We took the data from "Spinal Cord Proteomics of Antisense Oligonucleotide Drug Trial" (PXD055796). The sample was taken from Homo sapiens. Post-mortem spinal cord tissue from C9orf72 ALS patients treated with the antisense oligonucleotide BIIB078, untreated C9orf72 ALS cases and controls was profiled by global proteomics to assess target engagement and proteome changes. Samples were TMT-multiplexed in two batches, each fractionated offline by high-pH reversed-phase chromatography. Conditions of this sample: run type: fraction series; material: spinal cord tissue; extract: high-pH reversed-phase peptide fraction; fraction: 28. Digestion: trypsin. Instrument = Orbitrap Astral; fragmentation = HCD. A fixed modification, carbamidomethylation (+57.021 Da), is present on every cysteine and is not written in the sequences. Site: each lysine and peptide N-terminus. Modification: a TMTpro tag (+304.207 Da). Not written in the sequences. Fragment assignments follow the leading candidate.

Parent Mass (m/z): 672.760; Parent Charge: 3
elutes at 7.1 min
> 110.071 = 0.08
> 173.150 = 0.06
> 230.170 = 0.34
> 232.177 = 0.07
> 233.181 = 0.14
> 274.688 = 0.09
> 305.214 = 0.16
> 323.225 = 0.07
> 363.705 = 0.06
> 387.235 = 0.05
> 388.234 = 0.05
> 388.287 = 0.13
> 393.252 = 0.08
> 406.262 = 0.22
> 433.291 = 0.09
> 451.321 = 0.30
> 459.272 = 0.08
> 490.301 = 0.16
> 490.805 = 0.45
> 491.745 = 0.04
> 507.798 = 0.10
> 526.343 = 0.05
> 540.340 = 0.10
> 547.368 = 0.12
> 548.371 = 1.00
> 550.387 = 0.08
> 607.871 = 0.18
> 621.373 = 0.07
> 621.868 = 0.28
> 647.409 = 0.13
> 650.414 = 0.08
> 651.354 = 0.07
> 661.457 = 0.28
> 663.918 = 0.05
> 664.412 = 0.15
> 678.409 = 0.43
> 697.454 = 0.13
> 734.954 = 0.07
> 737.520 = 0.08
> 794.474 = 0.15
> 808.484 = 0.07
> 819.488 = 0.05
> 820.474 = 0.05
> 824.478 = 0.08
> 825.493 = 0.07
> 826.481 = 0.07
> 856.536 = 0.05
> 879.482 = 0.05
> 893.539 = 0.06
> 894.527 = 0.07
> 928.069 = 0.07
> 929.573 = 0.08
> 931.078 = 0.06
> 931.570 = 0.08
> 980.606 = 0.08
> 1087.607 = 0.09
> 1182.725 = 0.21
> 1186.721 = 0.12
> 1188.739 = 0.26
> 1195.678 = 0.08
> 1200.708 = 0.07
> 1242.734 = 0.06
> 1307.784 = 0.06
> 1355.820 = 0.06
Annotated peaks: 274.688 -> y2(2+), 305.214 -> whole tag, 433.291 -> b2(2+), 451.321 -> y1, 490.805 -> b3(2+), 540.340 -> b4(2+), 548.371 -> y2, 621.868 -> b5(2+), 661.457 -> y3, 678.409 -> b6(2+), 734.954 -> b7(2+), 737.520 -> b1, 980.606 -> b3, 1242.734 -> b5, 1355.820 -> b6
Possible sequences:
#1 KQDVYLLPK 99%
Modified residues: only the fixed ones | Calculated mass: 2015.2601 Da | Measured neutral mass: 2015.258 Da | Peptide ends: one end was not made by the enzyme